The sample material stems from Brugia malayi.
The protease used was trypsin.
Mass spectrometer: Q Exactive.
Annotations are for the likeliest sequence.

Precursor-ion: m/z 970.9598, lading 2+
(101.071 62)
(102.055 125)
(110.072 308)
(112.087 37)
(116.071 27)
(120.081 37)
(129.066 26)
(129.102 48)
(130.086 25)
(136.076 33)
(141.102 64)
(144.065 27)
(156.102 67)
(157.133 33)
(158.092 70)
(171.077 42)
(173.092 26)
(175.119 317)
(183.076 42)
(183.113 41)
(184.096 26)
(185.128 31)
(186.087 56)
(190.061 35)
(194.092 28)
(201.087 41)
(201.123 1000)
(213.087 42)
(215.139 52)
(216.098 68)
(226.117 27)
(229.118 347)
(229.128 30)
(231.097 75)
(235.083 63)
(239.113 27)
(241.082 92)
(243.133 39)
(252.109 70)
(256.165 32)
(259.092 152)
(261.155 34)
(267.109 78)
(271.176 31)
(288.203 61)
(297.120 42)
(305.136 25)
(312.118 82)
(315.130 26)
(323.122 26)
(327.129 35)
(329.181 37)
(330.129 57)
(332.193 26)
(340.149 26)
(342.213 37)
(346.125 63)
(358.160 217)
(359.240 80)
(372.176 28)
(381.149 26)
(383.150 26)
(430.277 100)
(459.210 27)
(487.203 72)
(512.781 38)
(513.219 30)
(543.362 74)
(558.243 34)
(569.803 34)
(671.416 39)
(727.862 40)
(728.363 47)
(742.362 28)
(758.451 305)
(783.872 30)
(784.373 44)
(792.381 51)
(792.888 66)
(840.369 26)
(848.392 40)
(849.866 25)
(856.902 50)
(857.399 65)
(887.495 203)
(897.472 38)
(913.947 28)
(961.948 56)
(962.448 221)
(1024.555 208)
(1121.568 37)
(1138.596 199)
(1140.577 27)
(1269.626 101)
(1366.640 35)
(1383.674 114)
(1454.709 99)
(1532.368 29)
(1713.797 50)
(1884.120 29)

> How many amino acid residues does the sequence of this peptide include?
It has 17 residues.

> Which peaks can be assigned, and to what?
101.071 immonium Q; 102.055 immonium E; 110.072 immonium H; 112.087 immonium R-NH3; 157.133 internal LA-CO; 158.092 y_1-NH3+; 173.092 internal EA-CO; 175.119 y_1+; 183.076 internal EA-H2O; 185.128 internal LA; 186.087 internal AN; 201.087 internal EA; 201.123 a_2+; 215.139 internal IE-CO; 216.098 internal SQ; 229.118 b_2+; 231.097 internal EE-CO; 239.113 internal HE-CO; 241.082 internal EE-H2O; 243.133 internal IE; 252.109 internal NH; 256.165 internal LAA; 259.092 internal EE; 267.109 internal HE; 271.176 y_2-NH3+; 288.203 y_2+; 297.120 internal EAN-H2O; 312.118 internal EEA-H2O; 315.130 internal EAN; 329.181 internal SQL; 330.129 internal EEA; 340.149 b_3-H2O+; 342.213 y_3-NH3+; 358.160 b_3+; 359.240 y_3+; 372.176 internal IEE; 381.149 internal NHE; 383.150 internal MNH; 430.277 y_4+; 459.210 a_4+; 487.203 b_4+; 512.781 y_9++; 543.362 y_5+; 558.243 b_5+; 569.803 y_10++; 671.416 y_6+; 727.862 y_13++; 728.363 y_13++ 13C; 758.451 y_7+; 783.872 y_14-NH3++; 784.373 y_14-NH3++ 13C; 792.381 y_14++; 792.888 y_14++ 13C; 848.392 y_15-NH3++; 856.902 y_15++; 857.399 y_15++ 13C; 887.495 y_8+; 961.948 prec-H2O++; 962.448 prec-NH3++; 1024.555 y_9+; 1121.568 y_10-NH3+; 1138.596 y_10+; 1269.626 y_11+; 1366.640 y_12-NH3+; 1383.674 y_12+; 1454.709 y_13+

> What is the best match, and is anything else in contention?
DIEEANMNHESQLAALR 99%

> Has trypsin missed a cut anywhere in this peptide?
There are none.

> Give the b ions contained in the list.
b2, b3, b4 and b5.

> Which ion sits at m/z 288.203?
It is y_2+ at m/z 288.203: the last 2 residues (LR), charge 1+.